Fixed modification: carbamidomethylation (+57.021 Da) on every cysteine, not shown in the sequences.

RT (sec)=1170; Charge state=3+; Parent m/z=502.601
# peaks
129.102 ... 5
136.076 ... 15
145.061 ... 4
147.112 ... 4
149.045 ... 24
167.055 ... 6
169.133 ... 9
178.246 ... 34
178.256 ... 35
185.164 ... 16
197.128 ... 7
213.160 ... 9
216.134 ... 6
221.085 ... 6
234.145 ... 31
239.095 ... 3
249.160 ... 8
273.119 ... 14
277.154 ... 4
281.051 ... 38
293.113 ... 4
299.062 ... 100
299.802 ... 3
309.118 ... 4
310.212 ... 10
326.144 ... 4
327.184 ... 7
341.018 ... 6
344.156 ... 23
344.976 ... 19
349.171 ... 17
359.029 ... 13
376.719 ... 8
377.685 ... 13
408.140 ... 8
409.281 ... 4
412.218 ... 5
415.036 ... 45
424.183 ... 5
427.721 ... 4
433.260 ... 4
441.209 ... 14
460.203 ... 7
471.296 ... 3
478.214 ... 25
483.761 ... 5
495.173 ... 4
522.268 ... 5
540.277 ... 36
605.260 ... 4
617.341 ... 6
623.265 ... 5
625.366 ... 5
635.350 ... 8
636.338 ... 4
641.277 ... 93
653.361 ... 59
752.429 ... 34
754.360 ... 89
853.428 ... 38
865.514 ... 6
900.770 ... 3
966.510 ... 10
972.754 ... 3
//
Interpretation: SGQAPVLVIYEDSK
Confidence in the match: very high, 99%
Chemical formula: C67H108N16O23
Monoisotopic mass: 1504.7773 Da
Bond coverage: 12 of 13
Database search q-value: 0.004
Measured neutral mass: 1504.781 Da
Peak labels: 147.112 is y1; 234.145 is y2; 349.171 is y3; 478.214 is y4; 641.277 is y5; 754.360 is y6; 377.685 is y6^2+; 853.428 is y7; 966.510 is y8; 483.761 is y8^2+; 617.341 is y11^2+; 145.061 is b2; 273.119 is b3; 344.156 is b4; 441.209 is b5; 540.277 is b6; 653.361 is b7; 752.429 is b8; 865.514 is b9; 129.102 is y1-H2O; 216.134 is y2-H2O; 460.203 is y4-H2O; 623.265 is y5-H2O; 326.144 is b4-H2O; 424.183 is b5-NH3; 522.268 is b6-H2O; 635.350 is b7-H2O; 636.338 is b7-NH3; 625.366 is a7; 169.133 is PV-CO internal; 185.164 is VL-CO internal; 197.128 is PV internal; 213.160 is VL internal; 249.160 is IY-CO internal; 277.154 is IY internal; 293.113 is YE internal; 310.212 is PVL internal; 408.140 is YED internal; 409.281 is PVLV internal; 495.173 is YEDS internal; 136.076 is immonium Y

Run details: The sample was taken from Homo sapiens. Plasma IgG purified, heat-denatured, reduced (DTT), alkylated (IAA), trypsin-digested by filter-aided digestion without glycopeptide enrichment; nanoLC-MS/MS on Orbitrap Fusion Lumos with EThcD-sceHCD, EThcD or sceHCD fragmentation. Cleaved with trypsin. Data were collected with HCD fragmentation on Orbitrap Fusion Lumos.